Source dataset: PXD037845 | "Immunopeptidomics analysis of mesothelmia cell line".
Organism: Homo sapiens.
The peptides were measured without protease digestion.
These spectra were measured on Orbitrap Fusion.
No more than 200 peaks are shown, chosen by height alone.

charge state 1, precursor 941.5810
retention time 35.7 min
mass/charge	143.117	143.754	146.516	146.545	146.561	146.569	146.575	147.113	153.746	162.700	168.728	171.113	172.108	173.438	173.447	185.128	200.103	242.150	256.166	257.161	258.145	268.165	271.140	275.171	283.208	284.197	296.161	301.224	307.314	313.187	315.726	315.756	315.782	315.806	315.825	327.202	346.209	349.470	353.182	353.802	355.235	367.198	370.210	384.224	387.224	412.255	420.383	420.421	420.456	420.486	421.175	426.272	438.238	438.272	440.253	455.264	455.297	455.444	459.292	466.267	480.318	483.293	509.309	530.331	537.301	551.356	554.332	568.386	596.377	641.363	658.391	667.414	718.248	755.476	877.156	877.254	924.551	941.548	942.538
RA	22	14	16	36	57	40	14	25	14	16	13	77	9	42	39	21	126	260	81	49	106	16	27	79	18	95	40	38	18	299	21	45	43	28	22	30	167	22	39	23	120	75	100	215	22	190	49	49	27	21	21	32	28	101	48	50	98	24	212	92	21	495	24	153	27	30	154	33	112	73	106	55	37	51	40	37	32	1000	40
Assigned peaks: a(2) = 143.117; y(1) = 147.113; b(2) = 171.113; int. ALA = 256.166; y(2)-18 = 257.161; y(2) = 275.171; b(3) = 284.197; int. IQA = 313.187; y(3) = 346.209; int. QALA = 384.224; b(4) = 412.255; int. IQAL = 426.272; a(5) = 455.297; y(4) = 459.292; b(5)-17 = 466.267; b(5) = 483.293; y(5) = 530.331; a(6) = 568.386; b(6) = 596.377; y(6)-17 = 641.363; y(6) = 658.391; b(7) = 667.414; prec-17 = 924.551
Possible sequences:
#1 AVIQALAQK (confidence 0.99)
Modifications: none
Elemental formula: C42H76N12O12
Backbone bonds with an ion: 7 of 8
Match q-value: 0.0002
Protein: Calmodulin-regulated spectrin-associated protein 2 (CAMSAP2, Q08AD1)
Position in protein: 102-110
Measured neutral mass: 940.574 Da
Order not fixed by the main ion series: A1-V2